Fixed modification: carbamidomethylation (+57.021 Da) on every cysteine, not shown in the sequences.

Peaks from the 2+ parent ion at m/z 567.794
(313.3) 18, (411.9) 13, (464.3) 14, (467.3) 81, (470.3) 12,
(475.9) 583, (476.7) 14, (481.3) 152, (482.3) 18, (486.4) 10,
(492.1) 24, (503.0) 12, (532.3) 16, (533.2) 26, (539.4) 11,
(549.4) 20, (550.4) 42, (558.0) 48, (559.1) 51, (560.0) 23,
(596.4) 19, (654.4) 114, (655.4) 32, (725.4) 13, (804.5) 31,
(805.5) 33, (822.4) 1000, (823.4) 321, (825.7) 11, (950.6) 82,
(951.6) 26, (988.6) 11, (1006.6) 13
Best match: AIKPEDNGYK
Conf.: almost certain
Modifications: none
Backbone bonds with an ion: 3 of 9
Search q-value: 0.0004
Measured neutral mass: 1133.573 Da
Annotated peaks: b3 313.3 | y8²⁺ 475.9 | y4 481.3 | y4 iso1 482.3 | b6 654.4 | b6 iso1 655.4 | y7-H2O 804.5 | y7-NH3 805.5 | y7 822.4 | y7 iso1 823.4 | y8 950.6 | y8 iso1 951.6

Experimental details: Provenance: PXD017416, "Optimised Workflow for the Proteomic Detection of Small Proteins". Sample organism: Bacillus subtilis subsp. subtilis str. 168. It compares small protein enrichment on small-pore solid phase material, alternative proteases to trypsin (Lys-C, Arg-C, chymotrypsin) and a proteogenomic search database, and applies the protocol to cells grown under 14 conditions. Recorded for this sample: strain: 168 trp+; material: cells (intracellular proteins); extract: Arg-C digest; method: LTQ Orbitrap Elite, CID. The protease here was trypsin. Fragmentation | CID. Expect fragment mass errors of up to 0.5 m/z.